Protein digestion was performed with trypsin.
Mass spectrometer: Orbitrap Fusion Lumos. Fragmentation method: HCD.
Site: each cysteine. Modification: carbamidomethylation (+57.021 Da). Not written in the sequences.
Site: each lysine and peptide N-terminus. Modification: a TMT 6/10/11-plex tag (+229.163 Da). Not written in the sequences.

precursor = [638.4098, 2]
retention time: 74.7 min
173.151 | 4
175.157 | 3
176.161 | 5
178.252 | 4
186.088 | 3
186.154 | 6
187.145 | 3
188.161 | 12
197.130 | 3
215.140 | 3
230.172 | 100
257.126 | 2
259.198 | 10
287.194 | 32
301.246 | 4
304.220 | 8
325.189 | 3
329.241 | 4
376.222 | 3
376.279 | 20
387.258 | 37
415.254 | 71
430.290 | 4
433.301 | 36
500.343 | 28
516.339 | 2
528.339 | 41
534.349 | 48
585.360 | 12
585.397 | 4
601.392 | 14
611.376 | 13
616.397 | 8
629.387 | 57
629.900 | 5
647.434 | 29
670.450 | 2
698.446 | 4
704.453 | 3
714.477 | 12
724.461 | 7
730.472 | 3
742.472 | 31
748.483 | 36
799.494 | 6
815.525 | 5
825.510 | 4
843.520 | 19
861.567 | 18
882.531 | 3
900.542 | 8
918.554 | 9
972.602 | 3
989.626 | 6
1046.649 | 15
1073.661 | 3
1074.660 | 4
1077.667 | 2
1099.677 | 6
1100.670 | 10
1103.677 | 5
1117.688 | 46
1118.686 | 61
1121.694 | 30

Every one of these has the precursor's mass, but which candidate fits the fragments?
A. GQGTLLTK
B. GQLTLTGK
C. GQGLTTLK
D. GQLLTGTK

Answer: B
In terms of matched b and y ions, the counts are 7 for A, 14 for B, 7 for C and 11 for D.

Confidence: good
Peak labels:
* 376.279 = y1
* 433.301 = y2
* 534.349 = y3
* 647.434 = y4
* 748.483 = y5
* 861.567 = y6
* 989.626 = y7
* 287.194 = b1
* 415.254 = b2
* 528.339 = b3
* 629.387 = b4
* 742.472 = b5
* 843.520 = b6
* 900.542 = b7
* 516.339 = y3-18
* 730.472 = y5-18
* 972.602 = y7-17
* 611.376 = b4-18
* 724.461 = b5-18
* 825.510 = b6-18
* 882.531 = b7-18
* 259.198 = a1
* 387.258 = a2
* 500.343 = a3
* 601.392 = a4
* 714.477 = a5
* 815.525 = a6
* 629.900 = prec-17^2+
* 187.145 = internal LT-28
* 197.130 = internal LT-18
* 215.140 = internal LT
* 230.172 = intact tag